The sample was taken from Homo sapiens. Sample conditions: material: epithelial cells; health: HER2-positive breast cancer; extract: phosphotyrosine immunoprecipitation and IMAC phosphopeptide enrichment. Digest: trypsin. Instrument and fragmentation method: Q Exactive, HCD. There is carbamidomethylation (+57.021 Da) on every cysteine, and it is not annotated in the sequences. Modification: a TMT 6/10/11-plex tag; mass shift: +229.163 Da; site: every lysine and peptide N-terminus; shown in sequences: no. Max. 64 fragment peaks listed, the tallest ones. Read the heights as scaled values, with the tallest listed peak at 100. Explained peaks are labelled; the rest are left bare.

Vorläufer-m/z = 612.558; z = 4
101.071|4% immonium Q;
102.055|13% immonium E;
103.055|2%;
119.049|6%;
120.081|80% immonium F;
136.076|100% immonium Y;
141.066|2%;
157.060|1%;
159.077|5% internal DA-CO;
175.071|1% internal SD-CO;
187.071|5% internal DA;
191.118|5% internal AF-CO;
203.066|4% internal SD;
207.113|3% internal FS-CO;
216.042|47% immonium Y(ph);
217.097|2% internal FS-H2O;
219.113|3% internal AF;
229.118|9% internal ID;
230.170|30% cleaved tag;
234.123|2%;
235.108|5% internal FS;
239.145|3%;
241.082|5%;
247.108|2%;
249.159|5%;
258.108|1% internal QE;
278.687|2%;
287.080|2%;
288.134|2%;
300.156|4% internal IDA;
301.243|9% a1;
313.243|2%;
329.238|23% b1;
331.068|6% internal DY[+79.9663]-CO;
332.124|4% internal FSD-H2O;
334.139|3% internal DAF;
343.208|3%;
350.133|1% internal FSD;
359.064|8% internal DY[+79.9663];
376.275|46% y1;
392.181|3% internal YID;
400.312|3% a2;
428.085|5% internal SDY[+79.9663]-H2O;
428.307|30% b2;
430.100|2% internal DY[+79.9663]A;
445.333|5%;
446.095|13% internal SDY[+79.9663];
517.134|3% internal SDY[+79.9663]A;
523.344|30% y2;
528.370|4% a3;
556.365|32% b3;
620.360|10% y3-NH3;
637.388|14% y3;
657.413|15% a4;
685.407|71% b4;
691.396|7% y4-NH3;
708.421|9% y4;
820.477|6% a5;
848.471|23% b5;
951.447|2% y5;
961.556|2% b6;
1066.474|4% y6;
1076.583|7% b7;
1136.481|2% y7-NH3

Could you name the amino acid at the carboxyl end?
Lysine, written K.

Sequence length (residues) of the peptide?
Length: 16 residues.

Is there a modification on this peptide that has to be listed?
Yes, as follows: phosphorylation on Y12.

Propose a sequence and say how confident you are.
VVQEYIDAFSDY[+79.9663]ANFK [0.95]

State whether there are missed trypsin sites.
No missed sites.

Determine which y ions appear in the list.
y1, y2, y3, y4, y5 and y6.

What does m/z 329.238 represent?
The signal at m/z 329.238 corresponds to b1, namely the first residue (V), charge 1+.

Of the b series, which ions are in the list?
b1, b2, b3, b4, b5, b6 and b7.